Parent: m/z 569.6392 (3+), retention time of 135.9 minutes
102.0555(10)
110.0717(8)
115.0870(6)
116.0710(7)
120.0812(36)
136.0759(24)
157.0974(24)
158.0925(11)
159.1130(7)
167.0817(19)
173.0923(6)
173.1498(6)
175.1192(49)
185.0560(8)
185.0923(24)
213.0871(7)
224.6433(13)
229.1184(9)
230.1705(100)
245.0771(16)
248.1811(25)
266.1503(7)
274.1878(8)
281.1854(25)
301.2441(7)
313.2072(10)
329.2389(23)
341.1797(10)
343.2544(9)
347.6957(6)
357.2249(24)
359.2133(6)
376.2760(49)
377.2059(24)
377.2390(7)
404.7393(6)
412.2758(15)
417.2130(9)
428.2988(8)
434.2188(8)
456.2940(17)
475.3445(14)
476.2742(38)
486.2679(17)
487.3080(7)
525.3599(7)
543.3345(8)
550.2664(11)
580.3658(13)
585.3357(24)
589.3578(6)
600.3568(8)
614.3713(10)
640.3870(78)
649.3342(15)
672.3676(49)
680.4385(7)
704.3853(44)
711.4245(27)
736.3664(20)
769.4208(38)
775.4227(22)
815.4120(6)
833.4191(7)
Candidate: [+229.1629]-M[+15.9949]VIDAVPSVEM[+15.9949]VR (firm)
Explained intensity: 56%
Order not shown by the fragments: E10-M11
Peak assignments: 175.1192 y1, 274.1878 y2, 550.2664 y4, 649.3342 y5, 736.3664 y6, 833.4191 y7, 417.2130 y7++, 377.2059 b1, 476.2742 b2, 589.3578 b3, 704.3853 b4, 775.4227 b5, 158.0925 y1-NH3, 357.2249 y3-CH4SO, 486.2679 y4-CH4SO, 585.3357 y5-CH4SO, 672.3676 y6-CH4SO, 769.4208 y7-CH4SO, 815.4120 y7-H2O, 412.2758 b2-CH4SO, 525.3599 b3-CH4SO, 640.3870 b4-CH4SO, 711.4245 b5-CH4SO, 102.0555 E immonium, 230.1705 intact tag

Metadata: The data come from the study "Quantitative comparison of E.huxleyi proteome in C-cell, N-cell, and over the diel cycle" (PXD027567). The sample derives from Emiliania huxleyi. Proteins were subjected to digestion with trypsin. Instrument used: Q Exactive HF. Fragmentation used: HCD.